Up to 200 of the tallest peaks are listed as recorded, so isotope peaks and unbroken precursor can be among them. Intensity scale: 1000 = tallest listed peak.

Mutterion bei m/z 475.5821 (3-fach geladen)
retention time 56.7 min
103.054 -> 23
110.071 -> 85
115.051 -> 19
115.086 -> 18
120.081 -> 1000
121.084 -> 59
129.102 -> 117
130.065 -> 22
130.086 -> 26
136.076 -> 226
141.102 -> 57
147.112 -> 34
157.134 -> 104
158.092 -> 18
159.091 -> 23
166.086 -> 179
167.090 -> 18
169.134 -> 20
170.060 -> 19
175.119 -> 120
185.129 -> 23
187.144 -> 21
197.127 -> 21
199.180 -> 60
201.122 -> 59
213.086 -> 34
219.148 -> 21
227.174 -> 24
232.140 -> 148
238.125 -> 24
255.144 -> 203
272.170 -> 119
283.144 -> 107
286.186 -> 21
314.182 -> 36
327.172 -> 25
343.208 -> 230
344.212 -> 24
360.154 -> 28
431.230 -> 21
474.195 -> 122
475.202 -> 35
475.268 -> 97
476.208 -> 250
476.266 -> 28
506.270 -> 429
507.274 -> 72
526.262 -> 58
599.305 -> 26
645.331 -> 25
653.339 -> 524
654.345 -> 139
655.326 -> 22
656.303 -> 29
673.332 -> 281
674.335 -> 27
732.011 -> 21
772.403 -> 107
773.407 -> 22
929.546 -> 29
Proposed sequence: K(gg)APDFVFYAPR
Reliability: 0.99
Modified residues: a diglycine remnant of ubiquitin on K1
Theoretical neutral mass: 1423.7248 Da
Precursor error: -0.3 ppm
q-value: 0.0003
Peak identities: 120.081 imm. F | 121.084 imm. F+i | 136.076 imm. Y | 158.092 y1-NH3 | 175.119 y1 | 213.086 int(PD) | 255.144 y2-NH3 | 272.170 y2 | 286.186 a2 | 314.182 b2 | 327.172 y5^2 | 343.208 y3 | 344.212 y3+i | 360.154 int(PDF) | 506.270 y4 | 507.274 y4+i | 526.262 b4 | 645.331 a5 | 653.339 y5 | 654.345 y5+i | 655.326 b5-H2O | 656.303 b5-NH3 | 673.332 b5 | 674.335 b5+i | 772.403 b6 | 773.407 b6+i

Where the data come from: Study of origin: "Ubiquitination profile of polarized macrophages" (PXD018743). This sample is of Mus musculus origin. Sample conditions: material: macrophages; treatment: vehicle (PBS); extract: K-ε-GG ubiquitin remnant peptide enrichment. Protein cleavage by trypsin. Peptides were fragmented with HCD and the spectra were recorded on Q Exactive.